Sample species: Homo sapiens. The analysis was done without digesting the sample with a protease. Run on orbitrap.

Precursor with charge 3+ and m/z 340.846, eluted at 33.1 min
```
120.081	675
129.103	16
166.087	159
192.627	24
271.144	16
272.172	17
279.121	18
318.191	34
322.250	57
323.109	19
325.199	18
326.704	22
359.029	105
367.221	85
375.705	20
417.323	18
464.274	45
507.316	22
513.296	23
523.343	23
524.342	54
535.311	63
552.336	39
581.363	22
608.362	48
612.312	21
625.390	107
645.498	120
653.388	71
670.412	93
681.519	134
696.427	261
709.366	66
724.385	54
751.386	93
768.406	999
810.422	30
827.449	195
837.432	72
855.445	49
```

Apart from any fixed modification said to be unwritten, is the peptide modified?
No, there is none to report.

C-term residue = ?
Phenylalanine, F.

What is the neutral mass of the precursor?
1019.516 Da, calculated as (m/z − 1.00728) × 3.

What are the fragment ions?
166.087 y1 +F, 192.627 b3++ +RAR, 552.336 b5 +PA, 653.388 b6 +T, 768.406 b7 +D, 855.445 b8 +S, 367.221 b3-NH3, 464.274 b4-NH3, 535.311 b5-NH3, 318.191 b6-H2O++, 751.386 b7-NH3, 375.705 b7-H2O++, 837.432 b8-H2O, 524.342 a5, 625.390 a6, 827.449 a8, 325.199 int. ARP, 120.081 imm. F

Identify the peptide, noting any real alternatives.
1. RARPATDSF (confident, 99%)

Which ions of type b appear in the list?
b3, b5, b6, b7 and b8.

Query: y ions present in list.
y1.

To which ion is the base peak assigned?
m/z 768.406: b7, the first 7 residues (RARPATD), charge 1+.